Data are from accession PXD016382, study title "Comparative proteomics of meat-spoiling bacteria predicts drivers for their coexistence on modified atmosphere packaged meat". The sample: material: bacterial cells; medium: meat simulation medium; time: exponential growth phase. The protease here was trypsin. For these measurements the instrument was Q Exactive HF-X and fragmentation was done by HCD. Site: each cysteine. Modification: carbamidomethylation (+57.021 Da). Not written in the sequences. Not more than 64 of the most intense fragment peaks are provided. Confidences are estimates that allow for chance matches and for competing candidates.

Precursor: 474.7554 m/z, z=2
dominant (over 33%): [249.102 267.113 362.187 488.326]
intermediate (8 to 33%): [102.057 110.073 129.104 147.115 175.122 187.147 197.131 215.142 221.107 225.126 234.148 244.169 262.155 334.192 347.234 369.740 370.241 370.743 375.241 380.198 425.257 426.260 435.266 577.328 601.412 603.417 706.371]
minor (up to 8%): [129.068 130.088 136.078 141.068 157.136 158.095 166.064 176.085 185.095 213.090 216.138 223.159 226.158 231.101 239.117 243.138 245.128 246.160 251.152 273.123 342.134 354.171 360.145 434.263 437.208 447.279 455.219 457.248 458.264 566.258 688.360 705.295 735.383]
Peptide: ELETEISK [almost certain]
Elemental formula: C40H69N9O17; Precursor mass error: +15.9 ppm; Explained intensity: 19%; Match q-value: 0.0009; Measured neutral mass: 947.496 Da; Residues whose order the peaks leave open: E1-L2, T4-E5
Peak labels:
m/z 102.06: a1
m/z 129.10: y1-H2O
m/z 130.09: y1-NH3
m/z 147.12: y1
m/z 215.14: a2
m/z 216.14: y2-H2O
m/z 225.13: b2-H2O
m/z 234.15: y2
m/z 243.14: b2
m/z 347.23: y3
m/z 354.17: b3-H2O
m/z 455.22: b4-H2O
m/z 458.26: y4-H2O
m/z 577.33: y5
m/z 688.36: y6-H2O
m/z 706.37: y6